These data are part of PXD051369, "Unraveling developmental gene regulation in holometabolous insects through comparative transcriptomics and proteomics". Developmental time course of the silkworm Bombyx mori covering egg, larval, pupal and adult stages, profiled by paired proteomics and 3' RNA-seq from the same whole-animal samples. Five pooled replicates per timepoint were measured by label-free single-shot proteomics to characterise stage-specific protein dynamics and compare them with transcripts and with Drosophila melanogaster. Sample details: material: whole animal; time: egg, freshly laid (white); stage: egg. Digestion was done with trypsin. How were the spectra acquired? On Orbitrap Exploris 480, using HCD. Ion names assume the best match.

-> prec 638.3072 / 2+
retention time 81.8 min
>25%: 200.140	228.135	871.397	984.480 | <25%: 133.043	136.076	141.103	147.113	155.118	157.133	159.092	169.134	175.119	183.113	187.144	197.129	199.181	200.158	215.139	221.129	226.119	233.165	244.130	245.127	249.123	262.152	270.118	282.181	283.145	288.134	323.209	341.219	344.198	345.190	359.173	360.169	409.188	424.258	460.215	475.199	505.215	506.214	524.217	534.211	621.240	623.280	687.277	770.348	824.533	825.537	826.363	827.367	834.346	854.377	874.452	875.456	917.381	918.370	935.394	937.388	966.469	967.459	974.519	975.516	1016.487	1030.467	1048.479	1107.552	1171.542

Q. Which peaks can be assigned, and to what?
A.
y1	175.119
y2	262.152
y3	409.188
y4	524.217
y5	687.277
y6	834.346
y7	935.394
y8	1048.479
b2	228.135
b3	341.219
y2-NH3	245.127
y3-CH4SO	345.190
y4-CH4SO	460.215
y5-CH4SO	623.280
y6-CH4SO	770.348
y7-CH4SO	871.397
y7-H2O	917.381
y7-NH3	918.370
y8-CH4SO	984.480
y8-H2O	1030.467
b3-H2O	323.209
b4-H2O	424.258
a2	200.140
IT-CO internal	187.144
IT-H2O internal	197.129
IT internal	215.139
TF-CO internal	221.129
TF internal	249.123
Imm-Y	136.076

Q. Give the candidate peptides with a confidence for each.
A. NIITFYDM[+15.9949]SR, 99%

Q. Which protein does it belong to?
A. H(+)-transporting two-sector ATPase (100037424, A1E9B3), residues 543 to 552.

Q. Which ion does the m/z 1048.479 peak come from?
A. That's y8 at m/z 1048.479, in other words the last 8 residues (ITFYDMSR), charge 1+.

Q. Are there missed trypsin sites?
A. No.